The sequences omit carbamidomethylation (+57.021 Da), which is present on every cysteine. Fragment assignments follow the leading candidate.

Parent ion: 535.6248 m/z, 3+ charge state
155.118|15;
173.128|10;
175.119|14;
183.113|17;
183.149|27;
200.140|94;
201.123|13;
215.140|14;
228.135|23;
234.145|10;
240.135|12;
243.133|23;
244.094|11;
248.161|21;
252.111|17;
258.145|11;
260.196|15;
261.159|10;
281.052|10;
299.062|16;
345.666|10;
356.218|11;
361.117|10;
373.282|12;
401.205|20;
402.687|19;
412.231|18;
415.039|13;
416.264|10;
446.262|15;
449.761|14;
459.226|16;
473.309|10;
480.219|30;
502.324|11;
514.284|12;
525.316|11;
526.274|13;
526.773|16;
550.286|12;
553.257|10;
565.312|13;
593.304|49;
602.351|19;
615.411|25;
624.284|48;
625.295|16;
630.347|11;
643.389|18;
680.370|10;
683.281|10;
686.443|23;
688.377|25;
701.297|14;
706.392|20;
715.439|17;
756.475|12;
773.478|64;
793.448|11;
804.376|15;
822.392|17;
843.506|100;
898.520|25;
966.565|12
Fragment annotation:
260.196	y2 +IK
373.282	y3 +I
502.324	y4 +E
615.411	y5 +L
686.443	y6 +A
773.478	y7 +S
258.145	b2 +EK
240.135	b2-H2O
701.297	b6-H2O
Suggested sequence: EKCEATLSALEIIK [probable, 90%]
Modified residues: only the fixed ones; Mass error: +2.2 ppm; Share of listed intensity explained: 15%; Bonds covered: 7 of 13; Neutral mass: 1603.853 Da; Residues whose order the peaks leave open: E1-K2, C3-L7, I13-K14
Likely also present: HNIDLLPIYIHGAK (3+, m/z 535.31): b2 252.111, y4 412.231, b4 480.219, y5 525.316, b5 593.304, y6 688.377, b6 706.392, y8 898.520

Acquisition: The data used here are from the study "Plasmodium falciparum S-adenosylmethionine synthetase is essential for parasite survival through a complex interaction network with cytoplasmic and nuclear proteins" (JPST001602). Sample details: organism: Plasmodium falciparum; strain: NF54; extract: streptavidin pull-down of biotinylated proteins; method: nanoLC-MS/MS Orbitrap Exploris 480 DDA positive mode. Peptides were produced with trypsin as the protease. Which fragmentation method? HCD.